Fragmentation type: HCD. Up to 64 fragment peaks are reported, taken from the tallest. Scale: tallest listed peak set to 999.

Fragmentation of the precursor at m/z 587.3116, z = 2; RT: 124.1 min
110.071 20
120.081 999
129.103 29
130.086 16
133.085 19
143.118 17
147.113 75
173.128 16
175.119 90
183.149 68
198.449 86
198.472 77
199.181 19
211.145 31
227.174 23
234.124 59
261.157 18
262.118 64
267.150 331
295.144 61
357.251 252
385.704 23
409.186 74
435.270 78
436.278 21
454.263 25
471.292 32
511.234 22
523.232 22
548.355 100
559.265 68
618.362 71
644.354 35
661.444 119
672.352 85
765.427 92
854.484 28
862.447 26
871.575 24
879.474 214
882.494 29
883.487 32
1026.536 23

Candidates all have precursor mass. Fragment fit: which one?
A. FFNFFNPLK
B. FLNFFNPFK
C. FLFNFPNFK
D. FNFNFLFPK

A fits best. Matched b and y fragment ions: 9 for A, 3 for B, 3 for C and 6 for D.

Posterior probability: 0.99
Labelled peaks: imm(F) (120.081); y1-H2O+ (129.103); y1-NH3+ (130.086); y1+ (147.113); internal-PL-CO (183.149); internal-PL (211.145); internal-FN-CO (234.124); internal-FN (262.118); a2+ (267.150); b2+ (295.144); y3+ (357.251); b3+ (409.186); y4-NH3+ (454.263); y4+ (471.292); internal-NFFN (523.232); y5+ (618.362); y6+ (765.427); y7-NH3+ (862.447); y7+ (879.474); y8+ (1026.536)